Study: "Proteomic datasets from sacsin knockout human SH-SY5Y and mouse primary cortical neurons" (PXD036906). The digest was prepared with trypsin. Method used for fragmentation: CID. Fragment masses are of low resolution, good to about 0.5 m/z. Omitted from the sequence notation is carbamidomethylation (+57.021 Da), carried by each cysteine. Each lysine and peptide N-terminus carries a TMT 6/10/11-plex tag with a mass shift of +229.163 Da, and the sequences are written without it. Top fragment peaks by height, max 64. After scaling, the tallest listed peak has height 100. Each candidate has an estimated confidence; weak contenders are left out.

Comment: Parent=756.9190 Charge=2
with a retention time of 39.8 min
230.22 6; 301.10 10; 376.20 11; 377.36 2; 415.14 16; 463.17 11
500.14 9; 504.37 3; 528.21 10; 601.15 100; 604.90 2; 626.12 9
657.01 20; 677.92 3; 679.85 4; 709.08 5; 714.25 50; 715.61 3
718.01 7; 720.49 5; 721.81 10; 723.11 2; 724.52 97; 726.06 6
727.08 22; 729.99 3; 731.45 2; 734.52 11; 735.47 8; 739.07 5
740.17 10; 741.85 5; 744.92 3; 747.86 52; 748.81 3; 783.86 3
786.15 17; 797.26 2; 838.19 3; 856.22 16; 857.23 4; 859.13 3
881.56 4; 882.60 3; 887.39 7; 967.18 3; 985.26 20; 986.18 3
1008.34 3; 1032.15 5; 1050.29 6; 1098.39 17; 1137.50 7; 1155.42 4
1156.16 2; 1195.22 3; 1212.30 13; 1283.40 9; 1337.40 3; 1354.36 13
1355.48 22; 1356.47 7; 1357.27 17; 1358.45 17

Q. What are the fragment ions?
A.
b1	301.10
y1	376.20
y1 isotope	377.36
b2	415.14
y2	463.17
a3	500.14
b3	528.21
y3	626.12
b4	657.01
y4-H2O	709.08
y4	727.08
prec-H2O++	747.86
b5	786.15
y5-H2O	838.19
y5	856.22
y5 isotope	857.23
b6	887.39
y6-H2O	967.18
y6	985.26
y6 isotope	986.18
b7-H2O	1032.15
b7	1050.29
y7	1098.39
b8	1137.50
y8	1212.30

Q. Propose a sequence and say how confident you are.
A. ANIEETYSK, 0.99